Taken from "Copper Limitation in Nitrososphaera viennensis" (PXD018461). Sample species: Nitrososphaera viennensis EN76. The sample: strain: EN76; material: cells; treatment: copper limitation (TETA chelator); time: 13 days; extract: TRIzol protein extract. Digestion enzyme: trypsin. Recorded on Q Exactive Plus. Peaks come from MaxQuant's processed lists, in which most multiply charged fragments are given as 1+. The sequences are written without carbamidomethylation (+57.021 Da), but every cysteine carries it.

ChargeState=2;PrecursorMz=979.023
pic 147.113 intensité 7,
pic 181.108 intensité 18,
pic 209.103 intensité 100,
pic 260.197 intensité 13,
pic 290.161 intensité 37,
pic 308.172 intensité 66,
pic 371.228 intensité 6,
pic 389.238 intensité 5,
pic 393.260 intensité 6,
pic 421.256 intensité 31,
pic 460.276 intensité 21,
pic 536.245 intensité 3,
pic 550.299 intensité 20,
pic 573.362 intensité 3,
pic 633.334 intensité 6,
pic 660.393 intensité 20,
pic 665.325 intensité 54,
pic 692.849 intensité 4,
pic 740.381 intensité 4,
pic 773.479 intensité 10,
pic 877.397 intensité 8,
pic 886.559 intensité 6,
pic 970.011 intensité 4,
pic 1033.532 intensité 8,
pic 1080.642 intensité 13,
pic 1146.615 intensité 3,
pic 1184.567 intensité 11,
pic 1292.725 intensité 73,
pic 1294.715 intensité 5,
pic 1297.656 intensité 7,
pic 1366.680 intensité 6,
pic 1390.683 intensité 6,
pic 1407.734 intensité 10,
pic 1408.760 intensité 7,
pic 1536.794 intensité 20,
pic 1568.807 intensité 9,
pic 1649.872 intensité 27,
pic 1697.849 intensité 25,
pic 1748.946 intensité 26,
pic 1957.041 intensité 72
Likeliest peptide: HAVIEDPDGHLISIAEIK
Estimated confidence: confident, 99%
Molecular formula: C87H141N23O28 | Calculated monoisotopic mass: 1956.0316 Da | Matched intensity: 96% | Cleavages seen: 14 of 17 | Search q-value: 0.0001 | Protein: Putative glyoxalase/bleomycin resistance protein/dioxygenase (NVIE_003830, A0A060HGV2) | Organism: Nitrososphaera viennensis | Measured neutral mass: 1956.031 Da | Residues the ladder does not order: H1-A2, P7-D8, G9-H10
Assigned peaks: {"147.113": "y1", "181.108": "a2", "209.103": "b2", "260.197": "y2", "290.161": "b3-H2O", "308.172": "b3", "371.228": "y3-H2O", "389.238": "y3", "393.260": "a4", "421.256": "b4", "460.276": "y4", "536.245": "b10 2+", "550.299": "b5", "573.362": "y5", "633.334": "int(PDGHLI)", "660.393": "y6", "665.325": "b6", "692.849": "b13 2+", "740.381": "b14-H2O 2+", "773.479": "y7", "877.397": "b8", "886.559": "y8", "970.011": "parent-H2O 2+", "1080.642": "y10", "1184.567": "b11", "1292.725": "y12", "1297.656": "b12", "1366.680": "b13-H2O", "1407.734": "y13", "1536.794": "y14", "1568.807": "b15", "1649.872": "y15", "1697.849": "b16", "1748.946": "y16", "1957.041": "parent"}